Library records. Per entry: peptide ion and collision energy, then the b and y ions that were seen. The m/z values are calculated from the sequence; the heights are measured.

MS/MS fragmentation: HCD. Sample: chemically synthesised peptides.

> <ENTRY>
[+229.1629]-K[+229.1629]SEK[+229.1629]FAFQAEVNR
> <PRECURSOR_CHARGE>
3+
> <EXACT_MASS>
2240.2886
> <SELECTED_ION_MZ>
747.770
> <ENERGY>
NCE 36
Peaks
MZ 175.119 | rel 100 | ann y1
MZ 289.162 | rel 7 | ann y2
MZ 388.230 | rel 57 | ann y3
MZ 580.884 | rel 30 | ann b4++
MZ 587.428 | rel 16 | ann b1
MZ 588.310 | rel 19 | ann y5
MZ 654.418 | rel 19 | ann b5++
MZ 689.937 | rel 31 | ann b6++
MZ 719.904 | rel 25 | ann y10++
MZ 763.471 | rel 40 | ann b7++
MZ 784.425 | rel 17 | ann y11++
MZ 803.503 | rel 13 | ann b3
MZ 827.500 | rel 42 | ann b8++
MZ 863.019 | rel 20 | ann b9++
MZ 927.540 | rel 49 | ann b10++
MZ 934.474 | rel 16 | ann y8
MZ 977.074 | rel 10 | ann b11++
MZ 1034.096 | rel 51 | ann b12++
MZ 1081.542 | rel 16 | ann y9
END

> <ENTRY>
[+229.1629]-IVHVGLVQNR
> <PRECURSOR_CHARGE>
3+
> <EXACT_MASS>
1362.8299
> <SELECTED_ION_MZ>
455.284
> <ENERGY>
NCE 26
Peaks
MZ 175.119 | rel 9 | ann y1
MZ 289.162 | rel 5 | ann y2
MZ 290.194 | rel 86 | ann b3++
MZ 339.729 | rel 14 | ann b4++
MZ 343.254 | rel 9 | ann b1
MZ 368.239 | rel 36 | ann b5++
MZ 393.235 | rel 9 | ann y7++
MZ 417.220 | rel 18 | ann y3
MZ 424.781 | rel 14 | ann b6++
MZ 442.323 | rel 41 | ann b2
MZ 474.316 | rel 9 | ann b7++
MZ 516.289 | rel 23 | ann y4
MZ 579.382 | rel 59 | ann b3
MZ 629.373 | rel 18 | ann y5
MZ 686.394 | rel 100 | ann y6
MZ 785.463 | rel 23 | ann y7
END

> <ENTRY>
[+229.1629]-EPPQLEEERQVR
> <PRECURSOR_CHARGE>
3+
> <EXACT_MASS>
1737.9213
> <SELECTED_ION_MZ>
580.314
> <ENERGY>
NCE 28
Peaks
MZ 175.119 | rel 55 | ann y1
MZ 274.187 | rel 7 | ann y2
MZ 279.677 | rel 61 | ann y4++
MZ 344.198 | rel 89 | ann y5++
MZ 359.213 | rel 82 | ann b1
MZ 402.246 | rel 10 | ann y3
MZ 408.720 | rel 46 | ann y6++
MZ 456.266 | rel 26 | ann b2
MZ 473.241 | rel 2 | ann y7++
MZ 529.783 | rel 4 | ann y8++
MZ 558.347 | rel 1 | ann y4
MZ 642.339 | rel 6 | ann y10++
MZ 669.349 | rel 7 | ann b9++
MZ 681.377 | rel 31 | ann b4
MZ 690.865 | rel 100 | ann y11++
MZ 733.378 | rel 11 | ann b10++
MZ 782.912 | rel 36 | ann b11++
MZ 794.461 | rel 6 | ann b5
MZ 923.504 | rel 7 | ann b6
MZ 1052.546 | rel 9 | ann b7
MZ 1181.589 | rel 6 | ann b8
END

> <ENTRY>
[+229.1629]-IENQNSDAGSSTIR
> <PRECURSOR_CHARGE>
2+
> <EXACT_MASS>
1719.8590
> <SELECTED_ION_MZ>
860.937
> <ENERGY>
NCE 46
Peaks
MZ 175.119 | rel 100 | ann y1
MZ 288.203 | rel 15 | ann y2
MZ 343.254 | rel 56 | ann b1
MZ 389.251 | rel 9 | ann y3
MZ 472.297 | rel 52 | ann b2
MZ 476.283 | rel 8 | ann y4
MZ 563.315 | rel 4 | ann y5
MZ 586.340 | rel 32 | ann b3
MZ 620.336 | rel 8 | ann y6
MZ 691.373 | rel 71 | ann y7
MZ 714.398 | rel 25 | ann b4
MZ 806.400 | rel 4 | ann y8
MZ 828.441 | rel 11 | ann b5
MZ 893.432 | rel 4 | ann y9
MZ 915.473 | rel 3 | ann b6
MZ 1007.475 | rel 4 | ann y10
MZ 1030.500 | rel 19 | ann b7
MZ 1101.537 | rel 4 | ann b8
MZ 1135.534 | rel 2 | ann y11
MZ 1158.559 | rel 3 | ann b9
MZ 1249.577 | rel 4 | ann y12
MZ 1378.619 | rel 2 | ann y13
END

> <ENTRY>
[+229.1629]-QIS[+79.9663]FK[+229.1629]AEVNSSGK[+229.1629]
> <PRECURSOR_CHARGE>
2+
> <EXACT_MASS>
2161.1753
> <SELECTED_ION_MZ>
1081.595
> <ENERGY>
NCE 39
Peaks
MZ 358.229 | rel 100 | ann b1
MZ 376.276 | rel 28 | ann y1
MZ 433.297 | rel 30 | ann y2
MZ 471.313 | rel 35 | ann b2
MZ 520.329 | rel 24 | ann y3
MZ 607.361 | rel 29 | ann y4
MZ 689.409 | rel 7 | ann y9++
MZ 721.404 | rel 32 | ann y5
MZ 762.943 | rel 17 | ann y10++
MZ 778.418 | rel 61 | ann b9++
MZ 820.473 | rel 23 | ann y6
MZ 949.515 | rel 15 | ann y7
MZ 1020.552 | rel 25 | ann y8
MZ 1377.810 | rel 4 | ann y9
MZ 1524.879 | rel 4 | ann y10
END

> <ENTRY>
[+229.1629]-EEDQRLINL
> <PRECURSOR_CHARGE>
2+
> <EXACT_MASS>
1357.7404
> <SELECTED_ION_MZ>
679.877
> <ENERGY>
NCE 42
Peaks
MZ 132.102 | rel 3 | ann y1
MZ 246.145 | rel 11 | ann y2
MZ 359.213 | rel 25 | ann b1
MZ 444.225 | rel 34 | ann b5++
MZ 488.255 | rel 28 | ann b2
MZ 500.767 | rel 9 | ann b6++
MZ 557.309 | rel 8 | ann b7++
MZ 603.282 | rel 100 | ann b3
MZ 614.330 | rel 6 | ann b8++
MZ 628.414 | rel 3 | ann y5
MZ 731.341 | rel 12 | ann b4
MZ 756.473 | rel 59 | ann y6
MZ 887.442 | rel 3 | ann b5
MZ 1000.526 | rel 6 | ann b6
END

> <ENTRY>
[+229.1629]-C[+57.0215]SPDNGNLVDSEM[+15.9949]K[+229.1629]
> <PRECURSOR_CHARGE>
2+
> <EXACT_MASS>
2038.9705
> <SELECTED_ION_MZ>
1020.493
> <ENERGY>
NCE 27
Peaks
MZ 376.276 | rel 23 | ann y1
MZ 390.201 | rel 48 | ann b1
MZ 477.233 | rel 61 | ann b2
MZ 523.311 | rel 20 | ann y2
MZ 652.354 | rel 5 | ann y3
MZ 689.313 | rel 100 | ann b4
MZ 739.386 | rel 90 | ann y4
MZ 782.380 | rel 7 | ann y12++
MZ 803.356 | rel 12 | ann b5
MZ 825.896 | rel 8 | ann y13++
MZ 854.413 | rel 23 | ann y5
MZ 860.377 | rel 5 | ann b6
MZ 953.481 | rel 15 | ann y6
MZ 974.420 | rel 12 | ann b7
MZ 1066.565 | rel 4 | ann y7
MZ 1087.504 | rel 13 | ann b8
MZ 1180.608 | rel 4 | ann y8
MZ 1186.572 | rel 18 | ann b9
MZ 1237.630 | rel 5 | ann y9
MZ 1301.599 | rel 47 | ann b10
MZ 1351.672 | rel 21 | ann y10
MZ 1517.674 | rel 6 | ann b12
MZ 1563.752 | rel 7 | ann y12
MZ 1650.784 | rel 3 | ann y13
END

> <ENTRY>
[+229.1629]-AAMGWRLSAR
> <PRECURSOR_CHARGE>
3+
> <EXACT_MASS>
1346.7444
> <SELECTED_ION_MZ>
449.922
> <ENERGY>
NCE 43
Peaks
MZ 175.119 | rel 100 | ann y1
MZ 246.156 | rel 5 | ann y2
MZ 301.207 | rel 23 | ann b1
MZ 333.188 | rel 18 | ann y3
MZ 372.244 | rel 48 | ann b2
MZ 394.730 | rel 2 | ann y6++
MZ 423.241 | rel 2 | ann y7++
MZ 446.272 | rel 41 | ann y4
MZ 451.747 | rel 10 | ann b6++
MZ 488.761 | rel 2 | ann y8++
MZ 503.285 | rel 18 | ann b3
MZ 508.289 | rel 1 | ann b7++
MZ 524.279 | rel 4 | ann y9++
MZ 551.805 | rel 4 | ann b8++
MZ 560.306 | rel 26 | ann b4
MZ 845.474 | rel 1 | ann y7
END

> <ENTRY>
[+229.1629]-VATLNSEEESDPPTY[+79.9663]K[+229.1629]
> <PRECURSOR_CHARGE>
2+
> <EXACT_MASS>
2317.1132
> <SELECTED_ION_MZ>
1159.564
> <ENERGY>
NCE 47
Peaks
MZ 329.239 | rel 100 | ann b1
MZ 376.276 | rel 35 | ann y1
MZ 400.276 | rel 87 | ann b2
MZ 501.323 | rel 63 | ann b3
MZ 614.407 | rel 16 | ann b4
MZ 619.305 | rel 15 | ann y2
MZ 720.353 | rel 10 | ann y3
MZ 728.450 | rel 14 | ann b5
MZ 815.482 | rel 5 | ann b6
MZ 817.406 | rel 25 | ann y4
MZ 914.459 | rel 17 | ann y5
MZ 944.525 | rel 5 | ann b7
MZ 1073.568 | rel 2 | ann b8
MZ 1404.669 | rel 1 | ann b11
END

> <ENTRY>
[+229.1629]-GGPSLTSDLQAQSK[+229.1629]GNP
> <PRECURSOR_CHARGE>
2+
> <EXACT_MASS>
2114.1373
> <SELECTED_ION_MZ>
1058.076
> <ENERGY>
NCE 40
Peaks
MZ 116.071 | rel 2 | ann y1
MZ 287.192 | rel 36 | ann b1
MZ 344.213 | rel 46 | ann b2
MZ 441.266 | rel 4 | ann b3
MZ 528.298 | rel 46 | ann b4
MZ 641.382 | rel 37 | ann b5
MZ 644.393 | rel 20 | ann y4
MZ 731.425 | rel 27 | ann y5
MZ 742.430 | rel 26 | ann b6
MZ 829.462 | rel 14 | ann b7
MZ 859.484 | rel 9 | ann y6
MZ 915.012 | rel 5 | ann b14++
MZ 930.521 | rel 13 | ann y7
MZ 943.523 | rel 13 | ann b15++
MZ 944.489 | rel 100 | ann b8
MZ 1000.544 | rel 14 | ann b16++
MZ 1057.573 | rel 23 | ann b9
MZ 1058.579 | rel 25 | ann y8
MZ 1185.631 | rel 27 | ann b10
MZ 1256.668 | rel 9 | ann b11
MZ 1384.727 | rel 9 | ann b12
MZ 1474.770 | rel 4 | ann y12
END

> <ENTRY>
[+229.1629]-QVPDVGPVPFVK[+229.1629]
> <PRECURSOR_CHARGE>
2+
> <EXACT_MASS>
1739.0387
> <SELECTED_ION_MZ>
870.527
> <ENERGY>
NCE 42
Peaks
MZ 358.229 | rel 100 | ann b1
MZ 376.276 | rel 25 | ann y1
MZ 457.297 | rel 29 | ann b2
MZ 458.297 | rel 3 | ann y6++
MZ 475.344 | rel 12 | ann y2
MZ 622.413 | rel 3 | ann y3
MZ 669.377 | rel 18 | ann b4
MZ 719.465 | rel 33 | ann y4
MZ 768.445 | rel 3 | ann b5
MZ 825.467 | rel 5 | ann b6
MZ 915.586 | rel 1 | ann y6
MZ 972.608 | rel 2 | ann y7
MZ 1021.588 | rel 1 | ann b8
END

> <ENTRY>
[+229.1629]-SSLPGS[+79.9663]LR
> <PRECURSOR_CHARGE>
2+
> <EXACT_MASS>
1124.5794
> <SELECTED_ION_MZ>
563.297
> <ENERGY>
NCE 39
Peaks
MZ 175.119 | rel 80 | ann y1
MZ 288.203 | rel 30 | ann y2
MZ 317.202 | rel 16 | ann b1
MZ 404.234 | rel 48 | ann b2
MZ 517.318 | rel 100 | ann b3
MZ 614.371 | rel 3 | ann b4
MZ 671.393 | rel 9 | ann b5
MZ 951.475 | rel 1 | ann b7
END